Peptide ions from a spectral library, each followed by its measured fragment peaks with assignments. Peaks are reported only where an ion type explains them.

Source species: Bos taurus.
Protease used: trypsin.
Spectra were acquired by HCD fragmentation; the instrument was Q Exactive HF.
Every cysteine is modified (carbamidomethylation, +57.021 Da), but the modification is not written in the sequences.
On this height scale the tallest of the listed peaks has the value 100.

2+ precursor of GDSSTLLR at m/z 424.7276
145.061 (int. 28.8) = a2
147.076 (int. 9.6) = int(SS-28)
157.061 (int. 11.2) = int(SS-18)
158.093 (int. 12.8) = y1-17
173.056 (int. 48.3) = b2
175.072 (int. 16.5) = int(SS)
175.119 (int. 100.0) = y1
187.144 (int. 21.6) = int(TL-28)
197.129 (int. 14.4) = int(TL-18)
215.139 (int. 11.4) = int(TL)
242.076 (int. 11.6) = b3-18
271.177 (int. 14.1) = y2-17
288.204 (int. 34.3) = y2
401.286 (int. 48.4) = y3
502.334 (int. 98.8) = y4
589.368 (int. 74.1) = y5
658.393 (int. 8.8) = y6-18
676.397 (int. 92.3) = y6
Probability: 0.99